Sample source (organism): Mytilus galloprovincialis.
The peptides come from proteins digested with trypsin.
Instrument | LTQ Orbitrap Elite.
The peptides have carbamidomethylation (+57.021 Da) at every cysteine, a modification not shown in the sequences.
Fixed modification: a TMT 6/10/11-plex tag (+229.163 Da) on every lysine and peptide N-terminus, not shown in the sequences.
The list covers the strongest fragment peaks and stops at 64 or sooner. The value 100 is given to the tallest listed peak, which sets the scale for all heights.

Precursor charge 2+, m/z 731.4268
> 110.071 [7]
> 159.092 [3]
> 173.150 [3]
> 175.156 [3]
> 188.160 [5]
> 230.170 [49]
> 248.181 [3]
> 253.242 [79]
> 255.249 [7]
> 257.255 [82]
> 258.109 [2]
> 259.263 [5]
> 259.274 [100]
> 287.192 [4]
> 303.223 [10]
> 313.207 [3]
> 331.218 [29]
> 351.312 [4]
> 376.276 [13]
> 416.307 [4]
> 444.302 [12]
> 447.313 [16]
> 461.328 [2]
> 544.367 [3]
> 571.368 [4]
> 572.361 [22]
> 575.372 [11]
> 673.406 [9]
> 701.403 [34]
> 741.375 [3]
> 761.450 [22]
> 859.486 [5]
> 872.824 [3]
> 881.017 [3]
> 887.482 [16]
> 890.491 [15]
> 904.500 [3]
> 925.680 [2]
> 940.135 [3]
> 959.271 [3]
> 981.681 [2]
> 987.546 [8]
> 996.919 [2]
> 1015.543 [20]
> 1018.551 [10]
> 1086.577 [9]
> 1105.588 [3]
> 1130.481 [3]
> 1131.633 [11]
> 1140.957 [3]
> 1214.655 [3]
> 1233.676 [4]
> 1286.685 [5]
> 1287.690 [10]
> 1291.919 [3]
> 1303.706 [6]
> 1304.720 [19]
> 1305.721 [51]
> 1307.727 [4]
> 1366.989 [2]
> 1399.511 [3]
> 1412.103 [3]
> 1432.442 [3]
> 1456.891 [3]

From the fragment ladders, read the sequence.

The neutral mass calculated from the precursor m/z 731.4268 and charge 2+ is 1460.839 Da.

y-ion ladder, read starting at the C-terminus, from H2O plus a proton (19.018):
y1 376.276: +357.258 = K(+229.16)
y2 447.313: +71.037 = A
y3 575.372: +128.059 = Q
y4 761.450: +186.078 = W
y5 890.491: +129.041 = E
y6 1018.551: +128.060 = Q
y7 1131.633: +113.082 = L/I
Remainder from the last y ion to MH+: 330.21 = T with the terminal +229.16

Here is the b series, read from the N-terminus and starting from a proton (1.007):
b1 331.218: +330.211 = T with the terminal +229.16
b2 444.302: +113.084 = L/I
b3 572.361: +128.059 = Q
b4 701.403: +129.042 = E
b5 887.482: +186.079 = W
b6 1015.543: +128.061 = Q
b7 1086.577: +71.034 = A
Last b -> MH+ - H2O (whole peptide): 357.26 = K(+229.16)

The assignment is TIQEWQAK, and calculation gives its mass as 1460.839 Da. The masses do not tell L from I, so that choice is not read from the ladders.

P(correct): 99%
Interpreted peaks: 159.092 is imm(W) | 230.170 is whole tag | 303.223 is a1 | 331.218 is b1 | 376.276 is y1 | 416.307 is a2 | 444.302 is b2 | 447.313 is y2 | 544.367 is a3 | 572.361 is b3 | 575.372 is y3 | 673.406 is a4 | 701.403 is b4 | 761.450 is y4 | 859.486 is a5 | 887.482 is b5 | 890.491 is y5 | 987.546 is a6 | 1015.543 is b6 | 1018.551 is y6 | 1086.577 is b7 | 1131.633 is y7